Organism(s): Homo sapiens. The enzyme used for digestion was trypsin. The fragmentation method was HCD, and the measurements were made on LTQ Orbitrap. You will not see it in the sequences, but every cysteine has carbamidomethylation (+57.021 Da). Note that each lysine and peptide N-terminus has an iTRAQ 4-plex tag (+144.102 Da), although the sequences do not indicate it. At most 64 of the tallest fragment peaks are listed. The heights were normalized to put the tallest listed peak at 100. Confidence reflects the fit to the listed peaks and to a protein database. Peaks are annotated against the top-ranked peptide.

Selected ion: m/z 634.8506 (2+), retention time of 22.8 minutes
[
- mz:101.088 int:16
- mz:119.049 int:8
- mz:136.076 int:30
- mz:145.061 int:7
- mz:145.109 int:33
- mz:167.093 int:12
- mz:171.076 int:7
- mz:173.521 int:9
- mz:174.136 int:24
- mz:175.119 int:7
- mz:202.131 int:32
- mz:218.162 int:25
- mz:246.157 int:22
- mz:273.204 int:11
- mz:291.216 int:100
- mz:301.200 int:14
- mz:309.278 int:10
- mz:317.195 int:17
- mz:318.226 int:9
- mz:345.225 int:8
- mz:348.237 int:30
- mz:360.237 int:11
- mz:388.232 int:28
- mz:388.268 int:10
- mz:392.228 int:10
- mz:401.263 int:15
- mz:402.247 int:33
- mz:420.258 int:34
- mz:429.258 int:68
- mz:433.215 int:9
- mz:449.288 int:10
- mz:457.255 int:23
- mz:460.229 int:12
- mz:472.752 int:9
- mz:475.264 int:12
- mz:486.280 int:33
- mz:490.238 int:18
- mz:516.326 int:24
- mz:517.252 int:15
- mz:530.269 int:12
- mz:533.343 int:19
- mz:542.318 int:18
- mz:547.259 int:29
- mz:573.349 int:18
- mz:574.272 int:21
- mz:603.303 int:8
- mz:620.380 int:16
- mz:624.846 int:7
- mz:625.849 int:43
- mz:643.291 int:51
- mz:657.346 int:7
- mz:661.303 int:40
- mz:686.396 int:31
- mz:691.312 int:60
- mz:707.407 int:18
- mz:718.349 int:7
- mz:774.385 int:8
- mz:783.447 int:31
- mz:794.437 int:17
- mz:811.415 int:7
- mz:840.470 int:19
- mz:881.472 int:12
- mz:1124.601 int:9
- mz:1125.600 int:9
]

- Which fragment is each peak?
  291.22: y1
420.26: y2
533.34: y3
620.38: y4
707.41: y5
794.44: y6
881.47: y7
246.16: b1
317.20: b2
388.23: b3
475.26: b4
273.20: y1-H2O
402.25: y2-H2O
457.26: b4-H2O
718.35: b7-H2O
218.16: a1
360.24: a3
625.85: prec-H2O++
145.11: whole tag

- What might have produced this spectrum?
  TAASSSSLEK (firm, 99%)

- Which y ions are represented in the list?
  y1, y2, y3, y4, y5, y6 and y7.